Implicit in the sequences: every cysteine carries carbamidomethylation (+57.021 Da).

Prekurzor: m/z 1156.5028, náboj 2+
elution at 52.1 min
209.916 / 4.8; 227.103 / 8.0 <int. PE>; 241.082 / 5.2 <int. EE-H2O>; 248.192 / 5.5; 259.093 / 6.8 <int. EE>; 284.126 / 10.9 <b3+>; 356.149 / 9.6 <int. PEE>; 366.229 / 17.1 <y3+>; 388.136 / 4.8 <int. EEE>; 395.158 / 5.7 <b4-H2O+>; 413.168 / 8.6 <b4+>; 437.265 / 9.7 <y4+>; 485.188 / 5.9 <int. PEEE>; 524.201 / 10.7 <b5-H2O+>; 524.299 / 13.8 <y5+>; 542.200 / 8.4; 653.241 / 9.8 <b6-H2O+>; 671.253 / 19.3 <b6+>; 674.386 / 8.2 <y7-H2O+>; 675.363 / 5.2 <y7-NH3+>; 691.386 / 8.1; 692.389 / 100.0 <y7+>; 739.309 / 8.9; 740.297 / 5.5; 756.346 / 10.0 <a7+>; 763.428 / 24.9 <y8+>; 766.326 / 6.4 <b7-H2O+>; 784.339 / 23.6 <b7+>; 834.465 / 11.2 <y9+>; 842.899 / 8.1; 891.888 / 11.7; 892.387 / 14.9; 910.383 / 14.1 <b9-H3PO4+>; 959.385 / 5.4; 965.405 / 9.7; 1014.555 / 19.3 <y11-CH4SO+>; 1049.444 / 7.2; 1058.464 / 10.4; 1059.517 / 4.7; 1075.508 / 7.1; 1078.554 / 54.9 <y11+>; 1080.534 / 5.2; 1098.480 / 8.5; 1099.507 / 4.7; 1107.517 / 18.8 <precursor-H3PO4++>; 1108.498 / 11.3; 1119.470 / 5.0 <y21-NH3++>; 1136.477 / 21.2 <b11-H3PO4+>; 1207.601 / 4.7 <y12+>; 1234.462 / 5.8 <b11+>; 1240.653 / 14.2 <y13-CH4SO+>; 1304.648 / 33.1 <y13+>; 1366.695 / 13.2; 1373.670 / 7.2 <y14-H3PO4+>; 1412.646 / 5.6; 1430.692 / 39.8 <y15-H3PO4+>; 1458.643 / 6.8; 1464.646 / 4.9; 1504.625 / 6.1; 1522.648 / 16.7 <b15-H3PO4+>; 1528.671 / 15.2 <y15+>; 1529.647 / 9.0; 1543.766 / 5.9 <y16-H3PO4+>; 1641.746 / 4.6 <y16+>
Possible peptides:
  GPEEEEIGS(+79.97)PEPM(+15.99)AAPASASQK(+4.03) | 0.99
Monoisotopic mass: 2310.9865 Da; Mass error: +2.0 ppm; Share of listed intensity explained: 76%; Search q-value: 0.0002; Protein: Kinesin-like protein KIF22 (KIF22, Q14807); Species: Homo sapiens; Order not fixed by the main ion series: G1-E3, G8-S9, P12-M13, P16-A17, S20-K22

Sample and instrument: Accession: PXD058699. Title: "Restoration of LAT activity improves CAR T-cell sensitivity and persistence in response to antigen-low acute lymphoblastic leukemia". The sample was obtained from Homo sapiens. Sample conditions: strain: Jurkat (CD22BBz CAR clone) co-incubated with NALM6; material: cells; time: 15 min co-incubation; extract: phosphopeptides (TiO2 and Fe-NTA enrichment); fraction: high pH fraction 6. enzyme=trypsin. The mass spectrometer used was Q Exactive HF-X, with HCD as the fragmentation method.